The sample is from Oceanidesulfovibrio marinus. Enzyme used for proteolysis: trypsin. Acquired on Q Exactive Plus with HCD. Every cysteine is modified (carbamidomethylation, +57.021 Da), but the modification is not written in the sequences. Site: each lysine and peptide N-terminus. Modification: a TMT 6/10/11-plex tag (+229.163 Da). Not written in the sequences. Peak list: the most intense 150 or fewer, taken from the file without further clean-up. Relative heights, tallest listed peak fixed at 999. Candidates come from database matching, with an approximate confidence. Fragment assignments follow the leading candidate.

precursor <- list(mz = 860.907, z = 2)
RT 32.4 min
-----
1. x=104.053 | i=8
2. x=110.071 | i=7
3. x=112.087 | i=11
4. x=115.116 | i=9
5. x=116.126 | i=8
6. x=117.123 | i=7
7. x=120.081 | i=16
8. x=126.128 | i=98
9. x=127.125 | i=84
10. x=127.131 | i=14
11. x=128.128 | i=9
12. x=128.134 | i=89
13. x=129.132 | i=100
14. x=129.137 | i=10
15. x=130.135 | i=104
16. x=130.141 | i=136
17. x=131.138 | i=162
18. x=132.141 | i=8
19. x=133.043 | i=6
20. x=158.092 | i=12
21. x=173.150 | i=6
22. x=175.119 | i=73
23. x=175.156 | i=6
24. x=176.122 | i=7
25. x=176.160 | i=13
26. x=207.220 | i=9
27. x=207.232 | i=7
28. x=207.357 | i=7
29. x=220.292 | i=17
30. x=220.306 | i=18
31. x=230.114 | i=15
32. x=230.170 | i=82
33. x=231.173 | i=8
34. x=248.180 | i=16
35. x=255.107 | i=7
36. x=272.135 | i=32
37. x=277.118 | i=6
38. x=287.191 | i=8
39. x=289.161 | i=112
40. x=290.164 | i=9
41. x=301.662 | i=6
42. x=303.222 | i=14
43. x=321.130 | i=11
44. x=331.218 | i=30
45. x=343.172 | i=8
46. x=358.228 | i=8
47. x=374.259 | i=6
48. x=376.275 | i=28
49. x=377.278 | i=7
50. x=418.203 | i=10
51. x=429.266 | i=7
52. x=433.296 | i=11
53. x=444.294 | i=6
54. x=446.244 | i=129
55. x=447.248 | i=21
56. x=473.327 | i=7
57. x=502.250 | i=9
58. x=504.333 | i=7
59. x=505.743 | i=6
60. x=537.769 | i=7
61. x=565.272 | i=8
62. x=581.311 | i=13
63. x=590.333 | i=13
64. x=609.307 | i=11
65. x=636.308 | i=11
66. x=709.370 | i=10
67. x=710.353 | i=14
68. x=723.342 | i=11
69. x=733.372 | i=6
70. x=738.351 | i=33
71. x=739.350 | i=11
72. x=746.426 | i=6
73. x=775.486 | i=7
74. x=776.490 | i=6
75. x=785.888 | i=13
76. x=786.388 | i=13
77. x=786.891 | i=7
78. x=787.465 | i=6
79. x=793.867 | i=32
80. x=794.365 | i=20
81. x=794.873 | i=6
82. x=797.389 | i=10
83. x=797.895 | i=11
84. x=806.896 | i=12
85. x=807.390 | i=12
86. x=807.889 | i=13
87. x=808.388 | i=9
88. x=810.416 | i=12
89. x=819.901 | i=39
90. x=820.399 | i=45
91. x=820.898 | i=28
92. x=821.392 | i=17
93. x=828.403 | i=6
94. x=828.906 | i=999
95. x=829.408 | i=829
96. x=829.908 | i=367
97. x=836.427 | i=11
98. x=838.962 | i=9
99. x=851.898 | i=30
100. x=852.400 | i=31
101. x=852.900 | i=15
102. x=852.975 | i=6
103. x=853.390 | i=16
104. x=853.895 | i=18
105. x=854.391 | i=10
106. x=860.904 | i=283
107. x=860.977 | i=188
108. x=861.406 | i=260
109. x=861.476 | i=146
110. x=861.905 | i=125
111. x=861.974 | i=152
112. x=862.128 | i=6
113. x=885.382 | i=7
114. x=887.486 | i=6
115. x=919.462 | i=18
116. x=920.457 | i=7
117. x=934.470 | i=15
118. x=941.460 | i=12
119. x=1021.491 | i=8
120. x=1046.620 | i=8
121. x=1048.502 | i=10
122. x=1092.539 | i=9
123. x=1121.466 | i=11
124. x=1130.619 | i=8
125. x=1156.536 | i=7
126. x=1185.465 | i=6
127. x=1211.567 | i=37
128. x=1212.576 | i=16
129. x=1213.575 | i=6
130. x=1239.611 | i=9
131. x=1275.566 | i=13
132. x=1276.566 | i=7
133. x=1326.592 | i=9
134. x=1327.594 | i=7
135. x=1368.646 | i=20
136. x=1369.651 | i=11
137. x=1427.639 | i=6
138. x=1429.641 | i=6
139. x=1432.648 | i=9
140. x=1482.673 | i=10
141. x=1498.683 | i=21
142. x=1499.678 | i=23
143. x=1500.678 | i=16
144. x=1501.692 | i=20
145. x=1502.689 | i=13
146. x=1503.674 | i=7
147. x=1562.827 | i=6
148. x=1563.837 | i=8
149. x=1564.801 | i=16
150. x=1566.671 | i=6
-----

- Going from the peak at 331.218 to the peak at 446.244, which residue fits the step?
  Delta = 115.026; match: aspartate (D) (residue mass 115.027).

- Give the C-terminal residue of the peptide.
  Arginine (R).

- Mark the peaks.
  828.906,precursor-CH4SO++
829.408,precursor-CH4SO++ iso1
829.908,precursor-CH4SO++ iso2
860.904,precursor++
861.406,precursor++ iso1
131.138,reporter ion
130.141,reporter ion
446.244,b2+
861.905,precursor++ iso2
289.161,y2+
130.135,reporter ion
129.132,reporter ion
126.128,reporter ion
128.134,reporter ion
127.125,reporter ion
230.170,whole tag
175.119,y1+
1211.567,y10-CH4SO+
738.351,b4+
272.135,y2-NH3+
852.400,precursor-H2O++ iso1
851.898,precursor-H2O++
331.218,b1+
447.248,b2+ iso1
1368.646,b10-CH4SO+
919.462,y8-CH4SO+
821.392,b5-CH4SO+
1212.576,y10-CH4SO+ iso1
120.081,F immonium
934.470,b6-CH4SO+
852.900,precursor-H2O++ iso2
303.222,a1+
710.353,a4+
127.131,reporter ion
581.311,a3+
1275.566,y10+
158.092,y1-NH3+
609.307,b3+
739.350,b4+ iso1
1369.651,b10-CH4SO+ iso1
836.427,y7+
723.342,y6+
636.308,y5+
112.087,R-NH3 immonium
1048.502,y9-CH4SO+
129.137,reporter ion
418.203,y3+
1432.648,b10+
128.128,reporter ion
290.164,y2+ iso1
1326.592,y11-CH4SO+
1092.539,b8-CH4SO+
1239.611,b9-CH4SO+
104.053,M immonium
565.272,y4+
231.173,whole tag iso1
132.141,reporter ion iso1
1276.566,y10+ iso1
1327.594,y11-CH4SO+ iso1
176.122,y1+ iso1
920.457,y8-CH4SO+ iso1
885.382,b5+
1156.536,b8+
1213.575,y10-CH4SO+ iso2

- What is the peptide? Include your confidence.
  TDYEM[Oxidation]LSAFENR
Confidence: firm

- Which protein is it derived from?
  GAF domain-containing protein (DQK91_11215, A0A6P1ZK94), residues 171 to 182.

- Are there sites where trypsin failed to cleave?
  No, none.

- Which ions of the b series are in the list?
  b1, b2, b3, b4, b5, b8 and b10.

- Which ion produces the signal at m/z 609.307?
  The ion b3+ accounts for m/z 609.307: the first 3 residues (TDY), charge 1+.